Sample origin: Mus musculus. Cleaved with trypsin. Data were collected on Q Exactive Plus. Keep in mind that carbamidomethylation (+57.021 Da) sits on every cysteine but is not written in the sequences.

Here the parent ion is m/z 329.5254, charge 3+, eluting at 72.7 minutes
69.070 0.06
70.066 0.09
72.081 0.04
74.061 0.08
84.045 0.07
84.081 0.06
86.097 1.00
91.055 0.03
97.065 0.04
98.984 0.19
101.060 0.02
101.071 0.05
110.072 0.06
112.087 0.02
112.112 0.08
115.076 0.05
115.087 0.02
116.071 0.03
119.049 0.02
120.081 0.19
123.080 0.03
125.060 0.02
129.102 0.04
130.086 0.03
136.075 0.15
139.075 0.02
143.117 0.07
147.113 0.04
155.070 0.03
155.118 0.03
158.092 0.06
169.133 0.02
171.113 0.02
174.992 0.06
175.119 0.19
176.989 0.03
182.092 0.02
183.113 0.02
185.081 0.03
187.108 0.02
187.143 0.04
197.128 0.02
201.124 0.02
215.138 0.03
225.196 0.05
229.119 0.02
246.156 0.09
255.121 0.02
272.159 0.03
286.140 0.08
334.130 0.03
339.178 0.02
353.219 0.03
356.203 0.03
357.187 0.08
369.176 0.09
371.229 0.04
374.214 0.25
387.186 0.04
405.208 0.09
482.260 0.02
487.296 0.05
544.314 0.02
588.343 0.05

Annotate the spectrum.
175.119 is y1 +R | 246.156 is y2 +A | 374.214 is y3 +Q | 487.296 is y4 +I | 588.343 is y5 +T | 229.119 is b2 +ID | 286.140 is b3 +G | 158.092 is y1-NH3 | 356.203 is y3-H2O | 357.187 is y3-NH3 | 482.260 is b5-H2O | 201.124 is a2 | 143.117 is internal GI-CO | 171.113 is internal GI | 187.143 is internal IT-CO | 197.128 is internal IT-H2O | 215.138 is internal IT | 272.159 is internal GIT | 387.186 is internal DGIT | 74.061 is immonium T | 84.045 is immonium Q-NH3 | 86.097 is immonium L/I | 101.071 is immonium Q | 112.087 is immonium R-NH3

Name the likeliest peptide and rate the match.
IDGITIQAR (near certain, 99%)